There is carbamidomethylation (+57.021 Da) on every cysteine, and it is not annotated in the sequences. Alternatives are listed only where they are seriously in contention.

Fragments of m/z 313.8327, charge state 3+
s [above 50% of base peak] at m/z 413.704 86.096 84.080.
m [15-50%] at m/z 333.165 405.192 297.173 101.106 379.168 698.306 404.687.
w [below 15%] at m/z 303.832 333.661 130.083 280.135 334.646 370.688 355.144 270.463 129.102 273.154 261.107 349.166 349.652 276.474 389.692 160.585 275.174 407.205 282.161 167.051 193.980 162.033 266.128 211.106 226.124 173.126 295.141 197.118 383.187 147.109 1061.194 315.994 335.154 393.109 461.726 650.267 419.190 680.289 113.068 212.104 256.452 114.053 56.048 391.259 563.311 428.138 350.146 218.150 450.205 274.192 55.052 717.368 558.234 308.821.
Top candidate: LSVVIDGAK with a calcium ion in place of two protons (+37.947 Da) (unlocalised)
Assignment confidence: high, 90%
Protein's organism: Haloferax mediterranei
Interpreted peaks: 218.150 [y2]; 275.174 [y3]; 428.138 [y4]; 413.704 [y8++]; 129.102 [y1-H2O]; 405.192 [y8-NH3++]; 173.126 [a2]; 84.080 [K-NH3 immonium]; 86.096 [L/I immonium]; 101.106 [K immonium]

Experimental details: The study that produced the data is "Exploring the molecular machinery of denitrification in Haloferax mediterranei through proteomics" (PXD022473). Sample species: Haloferax mediterranei ATCC 33500. Conditions of this sample: strain: R-4 (ATCC 33500); material: membrane fraction (detergent micelles); genotype: wild type; treatment: anaerobic with 50 mM nitrate (denitrifying); time: 6 days anaerobic incubation; medium: 20% salt water with 0.5% yeast extract; extract: Triton X-100 solubilised membrane proteins; method: reversed-phase peptide LC, positive ESI QTOF, Auto MS/MS. Digested with trypsin. Spectra were acquired by CID fragmentation.